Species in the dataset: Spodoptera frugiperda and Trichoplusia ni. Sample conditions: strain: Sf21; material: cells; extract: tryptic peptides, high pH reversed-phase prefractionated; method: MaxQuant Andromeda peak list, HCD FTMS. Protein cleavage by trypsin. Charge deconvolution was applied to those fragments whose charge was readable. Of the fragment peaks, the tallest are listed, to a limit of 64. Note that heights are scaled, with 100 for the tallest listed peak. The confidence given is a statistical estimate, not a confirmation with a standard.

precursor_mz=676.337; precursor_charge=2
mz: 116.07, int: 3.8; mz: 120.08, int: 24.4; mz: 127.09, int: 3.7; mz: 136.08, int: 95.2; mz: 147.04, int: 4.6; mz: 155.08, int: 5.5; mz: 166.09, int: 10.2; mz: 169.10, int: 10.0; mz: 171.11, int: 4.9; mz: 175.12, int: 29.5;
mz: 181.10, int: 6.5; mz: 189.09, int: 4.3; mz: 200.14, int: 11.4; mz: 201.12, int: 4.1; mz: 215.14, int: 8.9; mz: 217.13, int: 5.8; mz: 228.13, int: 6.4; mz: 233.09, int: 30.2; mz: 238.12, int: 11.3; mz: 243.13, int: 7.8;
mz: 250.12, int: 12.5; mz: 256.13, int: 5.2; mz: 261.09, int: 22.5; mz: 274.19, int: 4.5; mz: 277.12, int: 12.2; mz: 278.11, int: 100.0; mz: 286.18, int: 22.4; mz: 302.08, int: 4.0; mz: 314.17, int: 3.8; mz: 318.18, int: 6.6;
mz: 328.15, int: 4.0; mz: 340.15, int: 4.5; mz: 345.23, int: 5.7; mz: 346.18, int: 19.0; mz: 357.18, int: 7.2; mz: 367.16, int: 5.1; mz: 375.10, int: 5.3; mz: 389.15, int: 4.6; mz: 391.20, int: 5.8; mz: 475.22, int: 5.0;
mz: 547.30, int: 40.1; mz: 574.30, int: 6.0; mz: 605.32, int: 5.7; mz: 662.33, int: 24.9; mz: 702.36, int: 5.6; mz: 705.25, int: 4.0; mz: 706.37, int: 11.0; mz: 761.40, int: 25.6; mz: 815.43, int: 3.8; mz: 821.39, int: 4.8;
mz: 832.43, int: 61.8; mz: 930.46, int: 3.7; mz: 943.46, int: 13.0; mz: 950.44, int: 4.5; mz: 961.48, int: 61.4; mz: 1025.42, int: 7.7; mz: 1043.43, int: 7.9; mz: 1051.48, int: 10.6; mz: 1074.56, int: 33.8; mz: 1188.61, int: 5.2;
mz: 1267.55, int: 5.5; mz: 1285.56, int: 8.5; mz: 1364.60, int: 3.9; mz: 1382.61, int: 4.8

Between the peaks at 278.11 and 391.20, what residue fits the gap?
Observed difference: 113.09. Matching residue: leucine or isoleucine (L/I). Residue mass: 113.08.

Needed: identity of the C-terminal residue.
Arginine (R).

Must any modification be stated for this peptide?
Yes: carbamidomethylation on C8.

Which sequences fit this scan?
  YNIEAVDC[+57.0215]LVR: 0.99

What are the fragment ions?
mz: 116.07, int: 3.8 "unassigned"; mz: 120.08, int: 24.4 "unassigned"; mz: 127.09, int: 3.7 "unassigned"; mz: 136.08, int: 95.2 "imm Y"; mz: 147.04, int: 4.6 "unassigned"; mz: 155.08, int: 5.5 "unassigned"; mz: 166.09, int: 10.2 "unassigned"; mz: 169.10, int: 10.0 "unassigned"; mz: 171.11, int: 4.9 "int AV"; mz: 175.12, int: 29.5 "y1";
mz: 181.10, int: 6.5 "unassigned"; mz: 189.09, int: 4.3 "unassigned"; mz: 200.14, int: 11.4 "int NI-CO"; mz: 201.12, int: 4.1 "unassigned"; mz: 215.14, int: 8.9 "int IE-CO"; mz: 217.13, int: 5.8 "unassigned"; mz: 228.13, int: 6.4 "int NI"; mz: 233.09, int: 30.2 "unassigned"; mz: 238.12, int: 11.3 "unassigned"; mz: 243.13, int: 7.8 "int IE";
mz: 250.12, int: 12.5 "a2"; mz: 256.13, int: 5.2 "unassigned"; mz: 261.09, int: 22.5 "b2-NH3"; mz: 274.19, int: 4.5 "y2"; mz: 277.12, int: 12.2 "unassigned"; mz: 278.11, int: 100.0 "b2"; mz: 286.18, int: 22.4 "unassigned"; mz: 302.08, int: 4.0 "unassigned"; mz: 314.17, int: 3.8 "int IEA"; mz: 318.18, int: 6.6 "unassigned";
mz: 328.15, int: 4.0 "unassigned"; mz: 340.15, int: 4.5 "unassigned"; mz: 345.23, int: 5.7 "unassigned"; mz: 346.18, int: 19.0 "unassigned"; mz: 357.18, int: 7.2 "int NIE"; mz: 367.16, int: 5.1 "unassigned"; mz: 375.10, int: 5.3 "unassigned"; mz: 389.15, int: 4.6 "int DC[+57.0215]L"; mz: 391.20, int: 5.8 "b3"; mz: 475.22, int: 5.0 "unassigned";
mz: 547.30, int: 40.1 "y4"; mz: 574.30, int: 6.0 "unassigned"; mz: 605.32, int: 5.7 "unassigned"; mz: 662.33, int: 24.9 "y5"; mz: 702.36, int: 5.6 "unassigned"; mz: 705.25, int: 4.0 "unassigned"; mz: 706.37, int: 11.0 "unassigned"; mz: 761.40, int: 25.6 "y6"; mz: 815.43, int: 3.8 "unassigned"; mz: 821.39, int: 4.8 "unassigned";
mz: 832.43, int: 61.8 "y7"; mz: 930.46, int: 3.7 "unassigned"; mz: 943.46, int: 13.0 "y8-H2O"; mz: 950.44, int: 4.5 "unassigned"; mz: 961.48, int: 61.4 "y8"; mz: 1025.42, int: 7.7 "unassigned"; mz: 1043.43, int: 7.9 "unassigned"; mz: 1051.48, int: 10.6 "unassigned"; mz: 1074.56, int: 33.8 "y9"; mz: 1188.61, int: 5.2 "y10";
mz: 1267.55, int: 5.5 "unassigned"; mz: 1285.56, int: 8.5 "unassigned"; mz: 1364.60, int: 3.9 "unassigned"; mz: 1382.61, int: 4.8 "unassigned"

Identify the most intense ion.
The peak at m/z 278.11 is assigned to b2, which represents the first 2 residues (YN), charge 1+.

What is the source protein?
CCR4-NOT transcription complex subunit 1 (LOC118264049, A0A9R0EGU2, Spodoptera frugiperda), residues 1733 to 1743; number of other genes with the same peptide: 1.